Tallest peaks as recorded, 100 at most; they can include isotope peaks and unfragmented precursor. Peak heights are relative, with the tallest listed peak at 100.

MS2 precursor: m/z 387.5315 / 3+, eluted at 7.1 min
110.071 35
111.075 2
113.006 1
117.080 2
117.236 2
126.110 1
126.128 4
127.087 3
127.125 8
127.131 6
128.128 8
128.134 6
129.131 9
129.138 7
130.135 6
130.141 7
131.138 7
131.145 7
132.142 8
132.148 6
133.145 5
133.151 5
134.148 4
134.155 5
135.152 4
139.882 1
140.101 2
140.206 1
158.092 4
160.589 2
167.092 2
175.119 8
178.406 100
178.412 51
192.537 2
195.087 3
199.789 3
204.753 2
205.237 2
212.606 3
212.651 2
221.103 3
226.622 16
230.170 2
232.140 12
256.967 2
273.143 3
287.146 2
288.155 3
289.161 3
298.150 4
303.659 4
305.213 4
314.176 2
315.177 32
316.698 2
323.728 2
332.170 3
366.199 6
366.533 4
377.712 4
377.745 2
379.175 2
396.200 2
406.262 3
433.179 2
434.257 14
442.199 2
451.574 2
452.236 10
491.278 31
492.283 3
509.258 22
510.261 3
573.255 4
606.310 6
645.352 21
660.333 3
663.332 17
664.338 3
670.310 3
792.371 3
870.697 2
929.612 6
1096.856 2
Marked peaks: y1 at 175.12, y2 at 232.14, y3 at 379.18, y5 at 573.26, y6 at 670.31, b1 at 434.26, b2 at 491.28, b4 at 645.35, y1-NH3 at 158.09, y3-CH4SO at 315.18, y4-CH4SO at 452.24, y5-CH4SO at 509.26, y6-CH4SO at 606.31, y7-CH4SO at 663.33, a1 at 406.26, p-CH4SO+++ at 366.20, Imm-H at 110.07, whole tag at 305.21, reporter at 126.13, reporter at 127.13, reporter at 127.13, reporter at 128.13, reporter at 128.13, reporter at 129.13, reporter at 129.14, reporter at 130.14, reporter at 130.14, reporter at 131.14, reporter at 131.15, reporter at 132.14, reporter at 132.15, reporter at 133.15, reporter at 133.15, reporter at 134.15, reporter at 134.16, reporter at 135.15, Imm-H 13C at 111.08, p-CH4SO+++ 13C at 366.53, b2 13C at 492.28, y5-CH4SO 13C at 510.26, y7-CH4SO 13C at 664.34
Proposed peptide: [+304.2071]-EGPGHM[+15.9949]GR (firm)
Molecular formula: C41[13C]7H78N14[15N]2O15S | Theoretical neutral mass: 1159.5729 Da | Precursor mass error: -0.2 ppm | Bonds covered: 7 of 7 | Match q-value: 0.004 | Source protein: Dynamin-binding protein (DNMBP, Q6XZF7) | Taxon: Homo sapiens | Precursor neutral mass: 1159.573 Da | Order taken from the database: none

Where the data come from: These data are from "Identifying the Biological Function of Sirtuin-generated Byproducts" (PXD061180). The specimen is from Homo sapiens. HCT116 NP-40 lysates treated 30 min with 1 mM metabolite or water, heated 48-58 °C, soluble fraction pooled, SP3 trypsin/LysC digestion, TMTpro labelling, basic RP fractionation (12 fractions), nanoLC-MS/MS on Orbitrap Fusion Lumos, HCD MS2. The sample: strain: HCT116; material: cell lysate; extract: soluble fraction after 48-58 °C heat gradient; multiplexed treatments: water control, O-acetyl-ADP-ribose, ADP-ribose, nicotinamide, NAD, AMP (1 mM each). Enzyme: trypsin. Note that the data were acquired on Orbitrap Fusion Lumos with HCD fragmentation.